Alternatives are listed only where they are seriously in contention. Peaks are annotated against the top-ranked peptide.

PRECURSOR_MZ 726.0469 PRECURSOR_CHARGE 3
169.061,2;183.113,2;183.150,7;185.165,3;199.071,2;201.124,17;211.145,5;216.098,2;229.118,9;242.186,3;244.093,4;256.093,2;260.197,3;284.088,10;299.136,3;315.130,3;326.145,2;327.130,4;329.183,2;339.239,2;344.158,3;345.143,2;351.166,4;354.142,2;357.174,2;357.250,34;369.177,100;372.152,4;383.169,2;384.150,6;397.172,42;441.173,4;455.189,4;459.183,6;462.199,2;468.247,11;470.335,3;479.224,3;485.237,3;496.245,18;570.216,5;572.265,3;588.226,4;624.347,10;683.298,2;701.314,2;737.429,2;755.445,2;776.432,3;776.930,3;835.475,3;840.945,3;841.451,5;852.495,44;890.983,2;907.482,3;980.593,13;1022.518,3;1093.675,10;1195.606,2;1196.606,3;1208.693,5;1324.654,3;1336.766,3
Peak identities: {"260.197": "y2", "357.250": "y3", "470.335": "y4", "755.445": "y7", "852.495": "y8", "980.593": "y9", "1093.675": "y10", "1208.693": "y11", "1336.766": "y13", "776.432": "y16(2+)", "840.945": "y17(2+)", "169.061": "b2", "284.088": "b3", "397.172": "b4", "496.245": "b5", "1324.654": "b14", "242.186": "y2-18", "339.239": "y3-18", "835.475": "y8-17", "256.093": "a3", "369.177": "a4", "468.247": "a5", "183.150": "LP-28 internal", "201.124": "DI-28 internal", "211.145": "LP internal", "216.098": "SGA internal", "229.118": "DI internal", "244.093": "GAD internal", "315.130": "AGAD internal", "345.143": "ESGA internal", "383.169": "PGNN internal", "776.930": "y16(2+) iso1", "841.451": "y17(2+) iso1"}
Candidates, best first:
  (-17.03)-QGDIVESGAGADIKPGNNLPLK (firm)
Modified residues: cyclisation to pyroglutamate on the N-terminus
Molecular formula: C94H154N26O33
Error: +0.8 ppm
Matched intensity: 79%
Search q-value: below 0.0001
From protein: 50S ribosomal protein L2 (rplB, A0ACD4B3S3)
Protein positions: 113-134
Precursor neutral mass: 2175.119 Da

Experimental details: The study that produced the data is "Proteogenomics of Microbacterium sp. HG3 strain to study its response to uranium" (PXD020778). The origin of the sample is Microbacterium sp. Conditions of this sample: strain: HG3. Peptides were generated by digestion with trypsin. Spectra were acquired on Q Exactive HF.